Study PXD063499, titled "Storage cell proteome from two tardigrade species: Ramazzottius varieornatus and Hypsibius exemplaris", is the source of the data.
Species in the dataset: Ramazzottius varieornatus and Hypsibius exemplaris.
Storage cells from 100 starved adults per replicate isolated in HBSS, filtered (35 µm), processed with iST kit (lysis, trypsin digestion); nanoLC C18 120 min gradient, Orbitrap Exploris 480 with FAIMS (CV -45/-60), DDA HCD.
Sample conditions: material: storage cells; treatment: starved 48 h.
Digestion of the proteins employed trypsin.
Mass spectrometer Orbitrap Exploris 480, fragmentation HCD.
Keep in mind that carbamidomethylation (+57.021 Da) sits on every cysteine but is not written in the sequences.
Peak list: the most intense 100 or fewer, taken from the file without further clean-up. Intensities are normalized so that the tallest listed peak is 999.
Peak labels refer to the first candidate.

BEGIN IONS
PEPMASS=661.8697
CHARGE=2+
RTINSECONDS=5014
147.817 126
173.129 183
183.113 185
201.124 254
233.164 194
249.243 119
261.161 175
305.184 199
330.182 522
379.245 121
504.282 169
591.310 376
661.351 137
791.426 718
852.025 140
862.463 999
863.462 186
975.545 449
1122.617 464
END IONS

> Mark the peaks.
* 173.13 = a2
* 183.11 = b2-H2O
* 201.12 = b2
* 233.16 = internal FL-CO
* 261.16 = internal FL
* 305.18 = y3
* 330.18 = b3-H2O
* 504.28 = y5
* 591.31 = y6
* 791.43 = y8
* 862.46 = y9
* 863.46 = y9 isotope
* 975.55 = y10
* 1122.62 = y11

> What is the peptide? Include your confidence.
VTFLASLSAQTGK
Est. probability: 99%
Runners-up: -

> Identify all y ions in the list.
y3, y5, y6, y8, y9, y10 and y11.

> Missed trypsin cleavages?
No missed sites.